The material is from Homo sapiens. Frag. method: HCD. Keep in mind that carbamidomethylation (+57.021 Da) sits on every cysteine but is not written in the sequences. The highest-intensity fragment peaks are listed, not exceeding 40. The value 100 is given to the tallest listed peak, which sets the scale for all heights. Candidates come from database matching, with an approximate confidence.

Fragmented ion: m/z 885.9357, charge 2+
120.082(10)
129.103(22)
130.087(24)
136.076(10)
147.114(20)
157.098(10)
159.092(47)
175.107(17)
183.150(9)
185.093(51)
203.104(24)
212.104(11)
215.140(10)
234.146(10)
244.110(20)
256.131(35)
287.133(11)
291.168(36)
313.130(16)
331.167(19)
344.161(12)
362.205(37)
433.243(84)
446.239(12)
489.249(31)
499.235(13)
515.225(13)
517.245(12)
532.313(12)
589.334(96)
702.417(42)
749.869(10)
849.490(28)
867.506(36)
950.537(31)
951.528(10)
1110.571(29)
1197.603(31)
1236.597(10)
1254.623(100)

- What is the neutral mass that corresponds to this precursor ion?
  Multiplying (m/z − 1.00728) by 2 gives a neutral mass of 1769.857 Da.

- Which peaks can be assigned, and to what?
  147.11,y1 +K
234.15,y2 +S
291.17,y3 +G
362.21,y4 +A
433.24,y5 +A
532.31,y6 +V
589.33,y7 +G
702.42,y8 +I
849.49,y9 +F
950.54,y10 +T
1110.57,y11 +C
1197.60,y12 +S
1254.62,y13 +G
203.10,b2 +TT
331.17,b4 +AG
517.25,b5 +W
129.10,y1-H2O
130.09,y1-NH3
185.09,b2-H2O
256.13,b3-H2O
499.24,b5-H2O
175.11,a2
489.25,a5
157.10,internal GV
244.11,internal GW
120.08,immonium F
159.09,immonium W

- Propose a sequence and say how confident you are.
  TTAGWGSCTFIGVAAGSK
Estimated probability: 99%

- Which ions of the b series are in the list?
  b2, b4 and b5.

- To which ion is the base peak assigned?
  Ion: y13. m/z: 1254.623. Corresponds to the last 13 residues (GSCTFIGVAAGSK), charge 1+.

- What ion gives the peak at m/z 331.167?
  m/z 331.167 is assigned as b4, that is, the first 4 residues (TTAG), charge 1+.

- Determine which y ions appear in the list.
  y1, y2, y3, y4, y5, y6, y7, y8, y9, y10, y11, y12 and y13.